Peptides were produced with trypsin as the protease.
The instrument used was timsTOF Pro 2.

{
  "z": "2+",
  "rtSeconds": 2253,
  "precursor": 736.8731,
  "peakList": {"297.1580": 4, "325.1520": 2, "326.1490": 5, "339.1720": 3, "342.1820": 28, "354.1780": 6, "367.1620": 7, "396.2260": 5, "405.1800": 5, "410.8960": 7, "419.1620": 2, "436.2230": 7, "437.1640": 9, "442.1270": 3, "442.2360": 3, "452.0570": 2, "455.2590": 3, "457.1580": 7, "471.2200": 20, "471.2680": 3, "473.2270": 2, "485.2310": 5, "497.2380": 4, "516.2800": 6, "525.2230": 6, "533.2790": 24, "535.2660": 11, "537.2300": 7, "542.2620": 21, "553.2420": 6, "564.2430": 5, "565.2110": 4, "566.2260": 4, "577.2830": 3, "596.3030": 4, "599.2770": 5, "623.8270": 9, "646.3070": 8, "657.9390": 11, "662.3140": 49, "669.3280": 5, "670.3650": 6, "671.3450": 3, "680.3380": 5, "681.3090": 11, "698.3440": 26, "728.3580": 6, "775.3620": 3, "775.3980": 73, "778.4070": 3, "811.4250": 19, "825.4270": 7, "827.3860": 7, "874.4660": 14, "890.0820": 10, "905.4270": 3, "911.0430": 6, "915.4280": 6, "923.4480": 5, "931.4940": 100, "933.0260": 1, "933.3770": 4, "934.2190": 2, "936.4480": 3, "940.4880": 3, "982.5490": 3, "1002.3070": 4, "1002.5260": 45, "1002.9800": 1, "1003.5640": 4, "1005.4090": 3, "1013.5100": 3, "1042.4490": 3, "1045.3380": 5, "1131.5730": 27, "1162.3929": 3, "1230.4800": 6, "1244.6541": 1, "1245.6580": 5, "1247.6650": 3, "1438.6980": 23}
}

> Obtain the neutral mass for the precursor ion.
Multiplying (m/z − 1.00728) by 2 gives a neutral mass of 1471.732 Da.

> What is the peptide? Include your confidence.
NNLEAGVIEPAMSK (very strong)

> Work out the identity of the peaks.
b3-NH3 = 325.1520, b3 = 342.1820, y4 = 436.2230, b4 = 471.2200, b5-NH3 = 525.2230, y5 = 533.2790, b5 = 542.2620, b6 = 599.2770, y6 = 662.3140, y13-NH3++ = 671.3450, b7-H2O = 680.3380, b7-NH3 = 681.3090, b7 = 698.3440, prec-NH3++ = 728.3580, y7 = 775.3980, b8 = 811.4250, y8 = 874.4660, b9-NH3 = 923.4480, y9 = 931.4940, b9 = 940.4880, y10 = 1002.5260, y11 = 1131.5730, y12 = 1244.6541

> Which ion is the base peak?
What appears at m/z 931.4940 is y9, namely the last 9 residues (GVIEPAMSK), charge 1+.

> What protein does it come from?
T-complex protein 1 subunit alpha (CCT1, P28769), residues 500 to 513 (not unique: other genes encoding it, 1).